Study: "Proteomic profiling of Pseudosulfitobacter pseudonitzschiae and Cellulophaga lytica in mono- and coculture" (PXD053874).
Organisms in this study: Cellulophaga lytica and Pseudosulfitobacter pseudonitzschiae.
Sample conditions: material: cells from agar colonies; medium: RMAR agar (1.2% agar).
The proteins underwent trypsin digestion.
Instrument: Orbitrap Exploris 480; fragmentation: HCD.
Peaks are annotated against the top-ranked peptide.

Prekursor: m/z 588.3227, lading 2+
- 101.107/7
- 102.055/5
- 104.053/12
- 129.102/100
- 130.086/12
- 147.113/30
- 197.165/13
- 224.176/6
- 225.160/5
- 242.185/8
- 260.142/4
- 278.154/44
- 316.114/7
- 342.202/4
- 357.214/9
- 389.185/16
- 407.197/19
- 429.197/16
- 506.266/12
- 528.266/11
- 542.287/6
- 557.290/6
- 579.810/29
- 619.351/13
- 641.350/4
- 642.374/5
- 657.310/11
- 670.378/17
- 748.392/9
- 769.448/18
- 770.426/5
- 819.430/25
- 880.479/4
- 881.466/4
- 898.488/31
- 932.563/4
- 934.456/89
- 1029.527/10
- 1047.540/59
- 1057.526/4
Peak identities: 101.11 [a(1)+], 102.06 [imm(E)], 104.05 [imm(M)], 129.10 [y(1)-H2O+], 130.09 [y(1)-NH3+], 147.11 [y(1)+], 224.18 [b(2)-H2O+], 225.16 [b(2)-NH3+], 242.19 [b(2)+], 260.14 [y(2)-H2O+], 278.15 [y(2)+], 316.11 [internal DAE], 342.20 [internal ELV], 357.21 [b(3)+], 389.19 [y(3)-H2O+], 407.20 [y(3)+], 429.20 [internal LDAE], 506.27 [y(4)+], 557.29 [b(5)+], 579.81 [parent-NH3++], 619.35 [y(5)+], 670.38 [b(6)+], 748.39 [y(6)+], 769.45 [b(7)+], 819.43 [y(7)+], 880.48 [b(8)-H2O+], 881.47 [b(8)-NH3+], 898.49 [b(8)+], 934.46 [y(8)+], 1029.53 [b(9)+], 1047.54 [y(9)+]
Best candidate: KLDAELVEMK
Confidence: confident, 99%
Also possible: none
Molecular formula: C51H90N12O17S
Calculated monoisotopic mass: 1174.6268 Da
Precursor mass error: +3.5 ppm
Intensity explained: 91%
Cleavages seen: 9 of 9
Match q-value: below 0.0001
Protein: Cysteine-rich domain-containing protein (Celly_2605, F0R9S7)
Protein positions: 172-181
Organism: Cellulophaga lytica
Order taken from the database: none